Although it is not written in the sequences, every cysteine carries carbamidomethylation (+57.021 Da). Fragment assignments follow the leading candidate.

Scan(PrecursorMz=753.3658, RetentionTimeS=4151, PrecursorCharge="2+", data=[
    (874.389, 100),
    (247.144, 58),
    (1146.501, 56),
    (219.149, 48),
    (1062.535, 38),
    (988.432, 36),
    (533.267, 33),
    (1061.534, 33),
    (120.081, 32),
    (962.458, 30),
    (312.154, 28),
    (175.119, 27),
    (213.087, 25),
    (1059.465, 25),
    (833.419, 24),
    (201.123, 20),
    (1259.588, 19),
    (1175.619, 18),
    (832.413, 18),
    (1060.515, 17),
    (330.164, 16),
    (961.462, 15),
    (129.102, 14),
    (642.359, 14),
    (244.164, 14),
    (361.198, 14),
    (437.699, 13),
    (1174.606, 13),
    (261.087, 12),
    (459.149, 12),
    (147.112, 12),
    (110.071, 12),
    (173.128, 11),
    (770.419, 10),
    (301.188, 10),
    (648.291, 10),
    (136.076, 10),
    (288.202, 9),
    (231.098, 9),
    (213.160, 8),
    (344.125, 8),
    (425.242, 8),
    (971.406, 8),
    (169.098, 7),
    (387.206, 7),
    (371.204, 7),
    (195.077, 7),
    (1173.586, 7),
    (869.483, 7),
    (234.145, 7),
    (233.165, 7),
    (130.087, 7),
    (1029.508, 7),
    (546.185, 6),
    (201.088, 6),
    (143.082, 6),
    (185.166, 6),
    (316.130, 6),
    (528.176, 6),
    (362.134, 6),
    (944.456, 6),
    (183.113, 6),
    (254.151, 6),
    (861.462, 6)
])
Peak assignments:
175.119,y1
533.267,y5
648.291,y6
874.389,y8
437.699,y8++
988.432,y9
1059.465,y10
1146.501,y11
1259.588,y12
247.144,b2
971.406,y9-NH3
219.149,a2
173.128,internal-IS-CO
183.113,internal-IS-H2O
201.088,internal-AE
201.123,internal-IS
120.081,imm(F)
Peptide: VFISANPEDTGAER - 99%
Elemental formula: C64H100N18O24
Calculated mass: 1504.7158 Da
Mass error: +0.8 ppm
Share of listed intensity explained: 47%
Cleavages seen: 8 of 13
Species: Mus musculus
Observed mass: 1504.717 Da

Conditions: The sample was taken from Mus musculus. Sample details: genotype: wild type. Cleavage enzyme: trypsin. Instrument: Q Exactive Plus; fragmentation: HCD.